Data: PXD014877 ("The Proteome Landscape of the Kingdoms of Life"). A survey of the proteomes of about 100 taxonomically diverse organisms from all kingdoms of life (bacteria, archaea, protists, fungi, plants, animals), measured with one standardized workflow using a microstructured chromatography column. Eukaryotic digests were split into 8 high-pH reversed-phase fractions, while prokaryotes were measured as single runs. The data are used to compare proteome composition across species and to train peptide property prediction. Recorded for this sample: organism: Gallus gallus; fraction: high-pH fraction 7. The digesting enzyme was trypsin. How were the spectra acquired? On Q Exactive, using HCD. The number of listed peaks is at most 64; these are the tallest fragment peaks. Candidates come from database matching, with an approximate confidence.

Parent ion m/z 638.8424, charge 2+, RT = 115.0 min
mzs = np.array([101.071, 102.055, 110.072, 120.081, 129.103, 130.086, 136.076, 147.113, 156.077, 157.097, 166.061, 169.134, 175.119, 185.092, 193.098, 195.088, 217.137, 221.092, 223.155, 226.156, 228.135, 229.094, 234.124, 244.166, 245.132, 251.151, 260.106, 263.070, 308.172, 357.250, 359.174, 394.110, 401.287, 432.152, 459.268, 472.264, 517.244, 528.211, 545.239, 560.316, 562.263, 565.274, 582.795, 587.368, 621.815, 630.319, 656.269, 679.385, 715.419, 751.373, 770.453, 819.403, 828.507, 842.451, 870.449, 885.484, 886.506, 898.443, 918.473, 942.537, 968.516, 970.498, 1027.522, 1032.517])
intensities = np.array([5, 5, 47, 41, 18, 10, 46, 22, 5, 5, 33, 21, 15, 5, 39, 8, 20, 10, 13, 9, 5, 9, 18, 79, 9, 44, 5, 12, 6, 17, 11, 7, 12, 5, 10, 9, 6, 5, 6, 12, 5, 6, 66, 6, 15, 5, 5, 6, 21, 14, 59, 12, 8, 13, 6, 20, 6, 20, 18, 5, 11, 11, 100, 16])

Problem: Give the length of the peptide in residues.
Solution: 11 residues in total.

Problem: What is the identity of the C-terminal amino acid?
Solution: K = lysine.

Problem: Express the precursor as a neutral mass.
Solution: 1275.670 Da, where the mass equals 2 times (m/z − 1.00728).

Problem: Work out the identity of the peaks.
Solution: 147.113 y1 +K, 244.166 y2 +P, 357.250 y3 +I, 715.419 y6 +QMV, 828.507 y7 +I, 942.537 y8 +N, 221.092 b2 +GY, 562.263 b5 +NNI, 129.103 y1-H2O, 130.086 y1-NH3, 226.156 y2-H2O, 432.152 b4-NH3, 545.239 b5-NH3, 193.098 a2, 359.174 int. QMV, 101.071 imm Q, 136.076 imm Y

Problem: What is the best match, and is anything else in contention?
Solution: GYNNIQMVIPK
Estimated probability: 99%
Lower-ranked matches: n/a

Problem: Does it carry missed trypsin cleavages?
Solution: None present.

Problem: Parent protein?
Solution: Phenylalanine--tRNA ligase beta subunit (FARSB, Q5ZJ61, Gallus gallus), residues 374 to 384.

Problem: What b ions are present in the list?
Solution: b2 and b5.